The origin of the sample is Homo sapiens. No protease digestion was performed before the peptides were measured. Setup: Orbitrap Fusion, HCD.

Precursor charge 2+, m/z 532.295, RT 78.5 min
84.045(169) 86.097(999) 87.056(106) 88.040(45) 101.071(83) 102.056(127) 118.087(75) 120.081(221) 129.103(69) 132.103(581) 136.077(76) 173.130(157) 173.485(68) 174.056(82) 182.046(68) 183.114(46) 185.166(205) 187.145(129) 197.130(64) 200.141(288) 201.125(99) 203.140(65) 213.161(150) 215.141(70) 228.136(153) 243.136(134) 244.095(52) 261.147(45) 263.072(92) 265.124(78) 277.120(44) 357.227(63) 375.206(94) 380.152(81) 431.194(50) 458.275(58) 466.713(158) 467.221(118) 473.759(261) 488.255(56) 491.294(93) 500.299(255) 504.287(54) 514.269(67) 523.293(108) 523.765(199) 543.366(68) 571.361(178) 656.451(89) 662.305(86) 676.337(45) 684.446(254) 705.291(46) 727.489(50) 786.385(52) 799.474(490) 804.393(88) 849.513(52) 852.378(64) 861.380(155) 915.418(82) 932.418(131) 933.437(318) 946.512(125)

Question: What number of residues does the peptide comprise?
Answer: Residues: 9.

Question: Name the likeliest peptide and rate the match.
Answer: SLRTILDM[Oxidation]V (firm)

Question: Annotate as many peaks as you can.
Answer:
86.097  imm. L/I
88.040  imm. D
118.087  y(1)
173.130  a(2)
183.114  b(2)-H2O
201.125  b(2)
265.124  y(2)
357.227  b(3)
380.152  y(3)
458.275  b(4)
473.759  b(8)++
500.299  parent-CH4SO++
523.293  parent-H2O++
543.366  a(5)
571.361  b(5)
656.451  a(6)
684.446  b(6)
799.474  b(7)
946.512  b(8)

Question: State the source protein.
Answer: Lysine-specific demethylase 4B (KDM4B, O94953), residues 153 to 161.

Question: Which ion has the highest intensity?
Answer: m/z 86.097, ion imm. L/I, the immonium ion of leucine or isoleucine.

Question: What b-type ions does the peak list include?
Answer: b2, b3, b4, b5, b6, b7 and b8.